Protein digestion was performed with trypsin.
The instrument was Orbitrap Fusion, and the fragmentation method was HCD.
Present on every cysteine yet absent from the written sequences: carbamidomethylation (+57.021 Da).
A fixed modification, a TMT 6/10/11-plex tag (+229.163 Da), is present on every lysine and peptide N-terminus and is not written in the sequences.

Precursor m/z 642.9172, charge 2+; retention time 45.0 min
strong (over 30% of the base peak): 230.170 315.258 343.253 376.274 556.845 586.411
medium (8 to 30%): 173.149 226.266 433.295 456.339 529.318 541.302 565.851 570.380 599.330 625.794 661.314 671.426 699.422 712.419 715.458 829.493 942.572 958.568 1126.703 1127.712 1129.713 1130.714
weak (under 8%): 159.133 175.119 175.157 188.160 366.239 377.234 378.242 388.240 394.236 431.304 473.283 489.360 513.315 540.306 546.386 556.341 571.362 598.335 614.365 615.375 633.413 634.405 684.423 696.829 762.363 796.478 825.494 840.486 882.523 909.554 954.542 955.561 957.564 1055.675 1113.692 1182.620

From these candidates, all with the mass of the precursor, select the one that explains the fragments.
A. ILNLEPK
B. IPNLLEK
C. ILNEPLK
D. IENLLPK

C - ILNEPLK.

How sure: 99%
Labelled peaks:
376.274 → y1 +K
489.360 → y2 +L
586.411 → y3 +P
715.458 → y4 +E
829.493 → y5 +N
942.572 → y6 +L
343.253 → b1 +I
456.339 → b2 +L
570.380 → b3 +N
699.422 → b4 +E
796.478 → b5 +P
909.554 → b6 +L
315.258 → a1
671.426 → a4
634.405 → prec-NH3(2+)
230.170 → cleaved tag